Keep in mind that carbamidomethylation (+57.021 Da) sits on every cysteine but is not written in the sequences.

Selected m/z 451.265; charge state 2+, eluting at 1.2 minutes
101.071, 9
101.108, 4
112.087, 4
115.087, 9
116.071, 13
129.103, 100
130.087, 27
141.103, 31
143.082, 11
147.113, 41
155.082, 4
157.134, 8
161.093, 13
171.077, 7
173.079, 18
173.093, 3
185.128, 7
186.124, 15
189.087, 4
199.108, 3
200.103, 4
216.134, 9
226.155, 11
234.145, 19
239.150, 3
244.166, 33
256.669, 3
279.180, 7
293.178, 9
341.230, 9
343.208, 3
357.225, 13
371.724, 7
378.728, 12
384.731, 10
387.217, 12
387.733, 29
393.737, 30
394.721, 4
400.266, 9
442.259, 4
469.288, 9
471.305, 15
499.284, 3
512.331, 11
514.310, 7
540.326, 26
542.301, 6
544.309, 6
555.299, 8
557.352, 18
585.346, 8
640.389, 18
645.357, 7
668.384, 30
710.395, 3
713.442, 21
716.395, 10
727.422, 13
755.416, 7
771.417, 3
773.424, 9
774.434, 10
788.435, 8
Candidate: LARQAQSK
Confidence: almost certain
Modifications: none
Molecular formula: C37H68N14O12
Calculated monoisotopic mass: 900.5141 Da
Intensity explained: 45%
Taxon: Mus musculus
Observed mass: 900.515 Da
Order not shown by the fragments: none
Fragment annotation: 101.071 is Imm-Q; 101.108 is Imm-K; 112.087 is Imm-R-NH3; 129.103 is y1-H2O; 130.087 is y1-NH3; 147.113 is y1; 157.134 is a2; 185.128 is b2; 216.134 is y2-H2O; 234.145 is y2; 341.230 is b3; 394.721 is y7^2; 442.259 is parent-H2O^2; 469.288 is b4; 512.331 is a5; 540.326 is b5; 640.389 is a6; 668.384 is b6; 727.422 is a7; 755.416 is b7; 771.417 is y7-NH3; 788.435 is y7

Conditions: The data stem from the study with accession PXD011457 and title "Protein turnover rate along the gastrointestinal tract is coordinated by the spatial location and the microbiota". This one is from Mus musculus. Epithelial cells were lysed in boiling SDS buffer, digested with LysC by FASP and fractionated by SAX into pH fractions. Mucus samples were prepared by FASP with guanidinium chloride. Analysis was by nanoLC-MS/MS on a Q Exactive. Sample conditions: fraction: SAX fraction pH 11. Note that fragmentation was by HCD.